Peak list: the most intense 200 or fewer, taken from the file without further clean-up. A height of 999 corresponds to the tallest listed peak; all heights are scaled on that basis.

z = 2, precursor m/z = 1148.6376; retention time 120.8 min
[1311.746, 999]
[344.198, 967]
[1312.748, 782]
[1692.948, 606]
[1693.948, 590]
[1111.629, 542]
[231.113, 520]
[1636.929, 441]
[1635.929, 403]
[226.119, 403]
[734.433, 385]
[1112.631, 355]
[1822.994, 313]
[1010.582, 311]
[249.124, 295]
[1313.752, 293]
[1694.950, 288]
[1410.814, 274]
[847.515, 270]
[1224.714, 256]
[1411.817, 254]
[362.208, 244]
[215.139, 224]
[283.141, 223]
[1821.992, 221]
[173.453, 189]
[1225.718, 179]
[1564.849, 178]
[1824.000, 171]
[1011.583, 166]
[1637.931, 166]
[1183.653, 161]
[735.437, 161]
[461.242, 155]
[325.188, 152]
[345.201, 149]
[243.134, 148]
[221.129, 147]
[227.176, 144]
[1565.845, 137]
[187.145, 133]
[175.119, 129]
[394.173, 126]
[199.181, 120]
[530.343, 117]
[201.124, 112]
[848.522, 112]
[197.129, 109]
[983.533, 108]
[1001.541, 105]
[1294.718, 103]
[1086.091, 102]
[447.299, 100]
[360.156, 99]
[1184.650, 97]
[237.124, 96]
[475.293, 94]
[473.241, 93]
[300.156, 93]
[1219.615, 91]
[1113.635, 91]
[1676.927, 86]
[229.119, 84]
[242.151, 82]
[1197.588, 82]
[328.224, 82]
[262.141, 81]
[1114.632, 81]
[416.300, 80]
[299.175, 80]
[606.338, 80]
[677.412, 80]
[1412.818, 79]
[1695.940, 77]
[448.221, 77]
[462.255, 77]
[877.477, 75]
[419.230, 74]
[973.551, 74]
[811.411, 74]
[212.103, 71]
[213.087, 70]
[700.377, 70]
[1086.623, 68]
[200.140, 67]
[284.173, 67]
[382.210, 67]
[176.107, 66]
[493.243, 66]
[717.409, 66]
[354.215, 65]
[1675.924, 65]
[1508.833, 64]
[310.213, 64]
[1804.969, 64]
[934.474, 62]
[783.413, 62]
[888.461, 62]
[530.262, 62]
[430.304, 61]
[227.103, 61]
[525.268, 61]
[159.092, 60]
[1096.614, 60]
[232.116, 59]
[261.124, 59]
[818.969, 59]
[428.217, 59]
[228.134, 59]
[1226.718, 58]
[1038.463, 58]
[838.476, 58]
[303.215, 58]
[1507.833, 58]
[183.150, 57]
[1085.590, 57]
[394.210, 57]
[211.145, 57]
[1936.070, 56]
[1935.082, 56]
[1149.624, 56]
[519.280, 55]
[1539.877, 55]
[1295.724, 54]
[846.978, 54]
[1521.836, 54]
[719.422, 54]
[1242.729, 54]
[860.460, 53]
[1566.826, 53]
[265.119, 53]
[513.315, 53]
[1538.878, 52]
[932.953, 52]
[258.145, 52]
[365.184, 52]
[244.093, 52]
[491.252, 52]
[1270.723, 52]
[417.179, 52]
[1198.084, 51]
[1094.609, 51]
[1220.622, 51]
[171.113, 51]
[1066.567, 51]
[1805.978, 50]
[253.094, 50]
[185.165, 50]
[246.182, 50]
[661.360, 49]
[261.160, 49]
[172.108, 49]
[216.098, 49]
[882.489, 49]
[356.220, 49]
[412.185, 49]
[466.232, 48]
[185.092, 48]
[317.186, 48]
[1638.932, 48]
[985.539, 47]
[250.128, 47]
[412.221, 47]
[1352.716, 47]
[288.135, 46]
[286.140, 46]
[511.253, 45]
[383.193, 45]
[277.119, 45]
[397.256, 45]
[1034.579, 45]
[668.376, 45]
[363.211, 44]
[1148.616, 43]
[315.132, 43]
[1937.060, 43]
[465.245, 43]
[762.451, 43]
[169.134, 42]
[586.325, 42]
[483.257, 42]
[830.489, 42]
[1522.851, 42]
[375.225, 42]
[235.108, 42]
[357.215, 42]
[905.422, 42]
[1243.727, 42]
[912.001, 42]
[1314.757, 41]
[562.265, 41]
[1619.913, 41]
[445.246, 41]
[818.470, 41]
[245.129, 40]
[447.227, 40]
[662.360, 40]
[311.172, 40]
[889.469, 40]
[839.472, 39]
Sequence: FTLLEGPQVSITYLGFNLRK
Conf.: almost certain
Modifications: none
Theoretical neutral mass: 2295.2627 Da
Intensity explained: 70%
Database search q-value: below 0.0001
Source protein: ABC transporter, substrate-binding protein, family 5 (oppA3, D5RBV3)
Residues: 263-282
Precursor neutral mass: 2295.261 Da
Stretches of unproven order: F1-T2, R19-K20
Peak identities: y2+ 303.215, y3+ 416.300, y4+ 530.343, y5+ 677.412, y6+ 734.433, y7+ 847.515, y8+ 1010.582, y9+ 1111.629, y10+ 1224.714, y11+ 1311.746, y12+ 1410.814, y13+ 1538.878, y14+ 1635.929, y14++ 818.470, y15+ 1692.948, y15++ 846.978, y16+ 1821.992, y17+ 1935.082, b2+ 249.124, b3+ 362.208, b4+ 475.293, b6+ 661.360, b9+ 985.539, y4-NH3+ 513.315, y6-NH3+ 717.409, y7-NH3+ 830.489, y9-NH3+ 1094.609, y11-NH3+ 1294.718, y13-NH3+ 1521.836, y15-NH3+ 1675.924, y16-NH3+ 1804.969, b2-H2O+ 231.113, b3-H2O+ 344.198, b5-H2O+ 586.325, a2+ 221.129, a4+ 447.299, internal LG 171.113, internal TL-CO 187.145, internal TL-H2O 197.129, internal LL-CO 199.181, internal QV-CO 200.140, internal SI 201.124, internal TL 215.139, internal PQ 226.119, internal LL 227.176, internal QV 228.134, internal TY-CO 237.124, internal LE 243.134, internal TY 265.119, internal GPQ 283.141, internal LEG 300.156, internal TLL-H2O 310.213, internal PQV 325.188, internal TLL 328.224, internal LLE 356.220, internal GPQV 382.210, internal EGPQ 412.185, internal PQVS 412.221, b2-H2O+ M+1 232.116, b2+ M+1 250.128, b3-H2O+ M+1 345.201, b3+ M+1 363.211, b6+ M+1 662.360, y6+ M+1 735.437, y14++ M+1 818.969, y7+ M+1 848.522, y8+ M+1 1011.583, y9+ M+1 1112.631, y9+ M+2 1113.635, y9+ M+3 1114.632, y10+ M+1 1225.718, y10+ M+2 1226.718, y11-NH3+ M+1 1295.724, y11+ M+1 1312.748, y11+ M+2 1313.752, y11+ M+3 1314.757, y12+ M+1 1411.817, y12+ M+2 1412.818, y13-NH3+ M+1 1522.851, y13+ M+1 1539.877, y14+ M+1 1636.929, y14+ M+2 1637.931, y14+ M+3 1638.932, y15-NH3+ M+1 1676.927, y15+ M+1 1693.948, y15+ M+2 1694.950, y15+ M+3 1695.940, y16-NH3+ M+1 1805.978, y16+ M+1 1822.994, y16+ M+2 1824.000, y17+ M+1 1936.070, y17+ M+2 1937.060

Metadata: Derived from Fusobacterium nucleatum subsp. nucleatum ATCC 23726. Conditions of this sample: strain: ATCC 23726; material: cells; genome: NZ_CP028109.1. The sample was digested using trypsin. MS2 spectra: HCD, acquired on Orbitrap Fusion.